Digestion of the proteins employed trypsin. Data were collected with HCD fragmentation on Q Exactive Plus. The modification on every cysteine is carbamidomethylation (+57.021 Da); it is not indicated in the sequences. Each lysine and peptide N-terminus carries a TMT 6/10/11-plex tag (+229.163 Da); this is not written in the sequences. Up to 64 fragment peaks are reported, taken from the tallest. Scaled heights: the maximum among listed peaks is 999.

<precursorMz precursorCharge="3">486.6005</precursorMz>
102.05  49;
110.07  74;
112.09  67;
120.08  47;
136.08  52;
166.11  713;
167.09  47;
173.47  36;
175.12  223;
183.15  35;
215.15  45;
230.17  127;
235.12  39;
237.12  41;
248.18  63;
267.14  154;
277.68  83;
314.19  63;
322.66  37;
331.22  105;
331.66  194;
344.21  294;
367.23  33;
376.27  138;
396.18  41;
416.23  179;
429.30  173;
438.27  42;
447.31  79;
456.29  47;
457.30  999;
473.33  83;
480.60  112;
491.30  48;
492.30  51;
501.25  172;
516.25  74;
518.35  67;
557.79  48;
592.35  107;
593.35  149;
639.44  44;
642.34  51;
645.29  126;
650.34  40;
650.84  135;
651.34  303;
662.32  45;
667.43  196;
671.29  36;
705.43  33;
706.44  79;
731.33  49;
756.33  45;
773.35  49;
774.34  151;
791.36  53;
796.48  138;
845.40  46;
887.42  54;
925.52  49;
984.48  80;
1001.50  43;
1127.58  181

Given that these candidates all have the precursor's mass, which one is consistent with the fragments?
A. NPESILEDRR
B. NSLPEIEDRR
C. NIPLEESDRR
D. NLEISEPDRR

C - NIPLEESDRR. Looking at matched b and y ions, we get 7 for A, 7 for B, 18 for C and 10 for D.

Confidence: 99%
Explained peaks: 102.05: imm E; 112.09: imm R-NH3; 166.11: y2^2; 175.12: y1; 230.17: tag ion; 267.14: y4^2; 314.19: y2-NH3; 322.66: y5-H2O^2; 331.22: y2; 331.66: y5^2; 344.21: b1; 396.18: y6^2; 429.30: a2; 457.30: b2; 480.60: prec-H2O^3; 501.25: y8^2; 516.25: y4-NH3; 557.79: y9^2; 639.44: a4; 642.34: b9^2; 645.29: y5-NH3; 662.32: y5; 667.43: b4; 671.29: int. PLEESD; 773.35: y6-H2O; 774.34: y6-NH3; 791.36: y6; 796.48: b5; 887.42: y7-NH3; 925.52: b6; 984.48: y8-NH3; 1001.50: y8; 1127.58: b8